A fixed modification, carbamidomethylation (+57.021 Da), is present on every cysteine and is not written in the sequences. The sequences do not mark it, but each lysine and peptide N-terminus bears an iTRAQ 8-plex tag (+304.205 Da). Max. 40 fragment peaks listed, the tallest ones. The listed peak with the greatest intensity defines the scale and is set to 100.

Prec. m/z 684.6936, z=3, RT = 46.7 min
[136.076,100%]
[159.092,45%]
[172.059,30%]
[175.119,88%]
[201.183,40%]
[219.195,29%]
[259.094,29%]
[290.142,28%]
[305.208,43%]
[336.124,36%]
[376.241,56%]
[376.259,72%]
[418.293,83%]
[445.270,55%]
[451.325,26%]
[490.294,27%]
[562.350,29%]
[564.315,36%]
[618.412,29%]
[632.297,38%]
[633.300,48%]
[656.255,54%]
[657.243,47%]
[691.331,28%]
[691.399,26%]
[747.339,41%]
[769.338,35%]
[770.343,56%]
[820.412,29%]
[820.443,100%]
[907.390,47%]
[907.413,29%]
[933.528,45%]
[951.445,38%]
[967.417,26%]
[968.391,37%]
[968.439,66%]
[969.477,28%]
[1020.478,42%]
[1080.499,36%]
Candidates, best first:
- SGLEELVLSEMNSPSR (0.99)
Elemental formula: C79[13C]7H146N23[15N]O31S | Calculated mass: 2051.0512 Da | Matched intensity: 23% | Cleavages seen: 8 of 15 | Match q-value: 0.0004 | Protein: GRIP1 associated protein 1 (GRIPAP1, A0ABI7W379) | Residues: 643-658
Fragment matches: 175.119: y1 | 562.350: b3 | 691.331: y6 | 691.399: b4 | 820.443: b5 | 907.390: y8 | 933.528: b6 | 1020.478: y9

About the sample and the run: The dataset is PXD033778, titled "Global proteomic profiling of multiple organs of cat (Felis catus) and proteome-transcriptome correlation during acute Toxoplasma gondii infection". Source organism: Felis catus. Conditions of this sample: time: 7 days post-infection. Digestion enzyme: trypsin. Data acquired on TripleTOF 5600.